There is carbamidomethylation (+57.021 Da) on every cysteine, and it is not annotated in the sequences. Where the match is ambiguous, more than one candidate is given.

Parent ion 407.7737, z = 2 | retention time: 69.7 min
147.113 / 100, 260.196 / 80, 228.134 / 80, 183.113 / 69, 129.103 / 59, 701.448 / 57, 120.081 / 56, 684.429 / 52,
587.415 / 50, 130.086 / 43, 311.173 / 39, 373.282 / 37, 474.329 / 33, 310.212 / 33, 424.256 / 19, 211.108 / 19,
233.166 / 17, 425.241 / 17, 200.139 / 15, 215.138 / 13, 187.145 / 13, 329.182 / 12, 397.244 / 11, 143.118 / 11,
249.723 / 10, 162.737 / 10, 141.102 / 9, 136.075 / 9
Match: LNLTLLK (65%); or INLTILK (30%)
Measured neutral mass: 813.533 Da
Fragment assignments under the best match: 129.103 is y1-18 | 130.086 is y1-17 | 147.113 is y1 | 187.145 is int(LT-28) | 200.139 is a2 | 211.108 is b2-17 | 215.138 is int(LT) | 228.134 is b2 | 260.196 is y2 | 311.173 is int(NLT-18) | 329.182 is int(NLT) | 373.282 is y3 | 424.256 is b4-18 | 425.241 is b4-17 | 474.329 is y4 | 587.415 is y5 | 684.429 is y6-17 | 701.448 is y6

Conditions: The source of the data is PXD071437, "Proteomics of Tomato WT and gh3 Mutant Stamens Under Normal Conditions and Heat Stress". Organism(s): Solanum lycopersicum. Sample conditions: strain: Micro-Tom; material: stamens from 10 mm floral buds. The peptides come from proteins digested with trypsin. Spectra from Q Exactive.